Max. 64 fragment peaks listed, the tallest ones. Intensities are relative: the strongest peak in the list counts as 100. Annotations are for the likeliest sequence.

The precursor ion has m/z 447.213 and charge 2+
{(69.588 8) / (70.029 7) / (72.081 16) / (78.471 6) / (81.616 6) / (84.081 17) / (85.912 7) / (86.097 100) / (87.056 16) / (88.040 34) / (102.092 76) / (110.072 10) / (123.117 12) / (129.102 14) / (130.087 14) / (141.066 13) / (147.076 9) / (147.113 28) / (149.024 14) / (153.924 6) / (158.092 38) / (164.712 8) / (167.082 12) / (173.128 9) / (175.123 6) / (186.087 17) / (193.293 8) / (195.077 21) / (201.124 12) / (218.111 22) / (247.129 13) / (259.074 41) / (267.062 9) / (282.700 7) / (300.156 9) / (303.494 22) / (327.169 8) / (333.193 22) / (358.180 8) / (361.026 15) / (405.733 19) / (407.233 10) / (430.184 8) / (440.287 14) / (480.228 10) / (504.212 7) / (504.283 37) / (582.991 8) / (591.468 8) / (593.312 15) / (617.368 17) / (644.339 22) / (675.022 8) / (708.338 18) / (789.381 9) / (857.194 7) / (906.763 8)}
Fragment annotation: 84.081 is imm(K-NH3), 86.097 is imm(L/I), 87.056 is a1, 88.040 is imm(D), 129.102 is y1-H2O, 130.087 is y1-NH3, 147.113 is y1, 158.092 is a2, 186.087 is b2, 300.156 is int. ADL, 333.193 is y2, 480.228 is y3, 593.312 is y4, 644.339 is y5-CH4SO, 708.338 is y5
Assignment: NADLM[Oxidation]WK
Confidence in the match: 99%
Mods: oxidation on M5 | Monoisotopic mass: 892.4113 Da | Explained intensity: 39% | Backbone bonds with an ion: 5 of 6 | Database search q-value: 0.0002 | Precursor neutral mass: 892.411 Da

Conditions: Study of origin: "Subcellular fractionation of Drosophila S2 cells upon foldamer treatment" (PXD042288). Source species: Drosophila melanogaster. The study examines how synthetic foldamers that mimic double-stranded DNA affect the chromatin-bound proteome, with a focus on interference with the origin recognition complex. Drosophila cells were grown with 10 µM foldamer or without foldamer for 48 h, then separated into subcellular fractions for proteomic comparison. Sample details: material: cultured cells; medium: Schneider's Drosophila medium; time: 48 h. The protease used was trypsin. MS/MS on Q Exactive HF, fragmentation by HCD.